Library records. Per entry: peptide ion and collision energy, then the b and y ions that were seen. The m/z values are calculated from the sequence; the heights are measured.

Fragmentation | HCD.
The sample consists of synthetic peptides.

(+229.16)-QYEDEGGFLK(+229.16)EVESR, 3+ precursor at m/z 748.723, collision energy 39
-----
	120.081,38 imm. F
	175.119,49 y1
	262.151,100 y2
	358.229,72 b1
	391.194,9 y3
	488.785,3 y6^2
	490.262,27 y4
	521.292,30 b2
	545.327,5 y7^2
	619.305,13 y5
	650.335,27 b3
	675.883,11 y10^2
	740.404,19 y11^2
	765.362,68 b4
	797.917,5 y12^2
	813.432,9 b10^2
	862.439,5 y13^2
	877.954,12 b11^2
	894.404,16 b5
	927.488,2 b12^2
	943.970,9 y14^2
	951.426,11 b6
	976.562,10 y6
	992.009,4 b13^2
	1008.447,37 b7
	1035.525,5 b14^2
	1089.646,10 y7
	1155.516,15 b8
	1268.600,11 b9
	1293.736,3 y9
	1350.758,7 y10
	1479.800,5 y11
	1594.827,4 y12
-----

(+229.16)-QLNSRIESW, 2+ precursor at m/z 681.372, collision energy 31
-----
	205.097,34 y1
	292.129,43 y2
	358.229,53 b1
	414.748,45 b5^2
	471.313,31 b2
	535.811,100 b7^2
	579.327,51 b8^2
	585.356,38 b3
	690.357,8 y5
	777.389,17 y6
	891.432,38 y7
	1004.516,81 y8
	1070.616,7 b7
-----

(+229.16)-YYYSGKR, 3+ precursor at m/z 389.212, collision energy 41
-----
	175.119,55 y1
	180.621,3 y3^2
	224.137,5 y4^2
	303.214,5 y2
	360.235,23 y3
	393.234,100 b1
	447.267,41 y4
	556.297,30 b2
	610.331,5 y5
-----

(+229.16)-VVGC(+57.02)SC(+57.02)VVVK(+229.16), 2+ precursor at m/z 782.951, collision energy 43
-----
	329.239,100 b1
	376.276,64 y1
	428.307,37 b2
	475.344,43 y2
	485.328,15 b3
	574.413,25 y3
	645.359,16 b4
	673.481,7 y4
	732.391,14 b5
	833.512,6 y5
	920.544,5 y6
	991.490,23 b7
	1090.559,15 b8
	1137.596,7 y8
	1189.627,4 b9
	1236.664,6 y9
-----